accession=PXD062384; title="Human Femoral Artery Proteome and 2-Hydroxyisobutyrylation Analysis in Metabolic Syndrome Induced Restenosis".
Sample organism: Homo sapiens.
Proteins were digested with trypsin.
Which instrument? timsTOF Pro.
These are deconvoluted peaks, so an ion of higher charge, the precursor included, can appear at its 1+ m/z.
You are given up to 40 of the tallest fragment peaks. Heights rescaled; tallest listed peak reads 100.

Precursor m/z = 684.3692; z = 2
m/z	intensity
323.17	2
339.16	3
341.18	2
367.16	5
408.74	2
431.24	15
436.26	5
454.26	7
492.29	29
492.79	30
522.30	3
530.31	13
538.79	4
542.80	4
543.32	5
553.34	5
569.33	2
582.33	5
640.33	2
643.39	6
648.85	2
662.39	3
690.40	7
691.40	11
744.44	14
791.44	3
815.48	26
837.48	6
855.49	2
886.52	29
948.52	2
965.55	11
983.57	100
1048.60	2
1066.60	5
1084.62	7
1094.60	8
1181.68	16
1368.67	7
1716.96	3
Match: ADPTPAATIVHFK - 99%
Elemental formula: C63H98N16O18; Calculated monoisotopic mass: 1366.7245 Da; Share of listed intensity explained: 80%; Backbone bonds with an ion: 10 of 12; Source protein: Tensin-1 (TNS1, Q9HBL0); Protein's organism: Homo sapiens; Measured neutral mass: 1366.724 Da; Order not shown by the fragments: H11-K13
Assignments: y3 = 431.24 | y4 = 530.31 | y5 = 643.39 | y6 = 744.44 | y7 = 815.48 | y8 = 886.52 | y9 = 983.57 | y9^2+ = 492.29 | y10 = 1084.62 | y10^2+ = 542.80 | y11 = 1181.68 | y12^2+ = 648.85 | y9-H2O = 965.55 | y10-H2O = 1066.60 | y11-H2O^2+ = 582.33 | y12-NH3^2+ = 640.33 | b4-H2O = 367.16 | int(PAATI) = 454.26 | int(PAATIV) = 553.34 | y9^2+ 13C = 492.79